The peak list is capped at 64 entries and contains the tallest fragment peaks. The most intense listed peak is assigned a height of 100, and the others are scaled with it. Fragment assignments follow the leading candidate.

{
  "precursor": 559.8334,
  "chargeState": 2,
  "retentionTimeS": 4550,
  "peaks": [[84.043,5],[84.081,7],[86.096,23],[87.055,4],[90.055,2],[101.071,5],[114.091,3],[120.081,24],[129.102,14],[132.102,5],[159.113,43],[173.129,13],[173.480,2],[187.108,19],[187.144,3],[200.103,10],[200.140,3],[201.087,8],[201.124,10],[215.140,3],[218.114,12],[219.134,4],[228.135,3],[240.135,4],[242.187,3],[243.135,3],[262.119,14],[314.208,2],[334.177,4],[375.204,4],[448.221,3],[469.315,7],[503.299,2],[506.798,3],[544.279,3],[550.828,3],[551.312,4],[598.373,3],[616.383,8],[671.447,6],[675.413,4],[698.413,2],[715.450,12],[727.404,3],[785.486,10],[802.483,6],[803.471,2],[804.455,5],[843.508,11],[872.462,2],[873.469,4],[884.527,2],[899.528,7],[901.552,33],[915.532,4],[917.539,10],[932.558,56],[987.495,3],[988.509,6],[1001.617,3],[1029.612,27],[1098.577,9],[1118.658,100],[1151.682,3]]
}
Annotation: 90.06 y1 +A | 218.11 y2 +Q | 671.45 y6 | 785.49 y7 +N | 932.56 y8 +F | 187.11 b2 +SV | 334.18 b3 +F | 448.22 b4 +N | 802.48 b7 +IKL | 901.55 b8 +V | 1029.61 b9 +Q | 200.10 y2-H2O | 201.09 y2-NH3 | 915.53 y8-NH3 | 544.28 b5-NH3 | 884.53 b8-NH3 | 506.80 b9-NH3(2+) | 159.11 a2 | 1001.62 a9 | 550.83 precursor-H2O(2+) | 1118.66 precursor | 200.14 internal-NI-CO | 228.14 internal-NI | 242.19 internal-IK | 262.12 internal-FN | 375.20 internal-FNI | 469.32 internal-NIKL | 503.30 internal-FNIK | 84.04 immonium Q-NH3 | 84.08 immonium K-NH3 | 86.10 immonium L/I | 87.06 immonium N | 101.07 immonium Q | 120.08 immonium F
Candidate: SVFNIKLVQA
Estimated probability: 99%
Molecular formula: C52H87N13O14; Cleavages seen: 6 of 9; Order not fixed by the main ion series: S1-V2, I5-L7

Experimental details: Species of origin: Homo sapiens. The sample: run type: fraction series; strain: SK-N-MC expressing HLA-A*02:01; material: cells; health: Ewing sarcoma; treatment: untreated; extract: HLA class I peptides (bb7.2 immunoprecipitation); fraction: 7. Measurement was carried out with no protease digestion. Acquired on Orbitrap Fusion.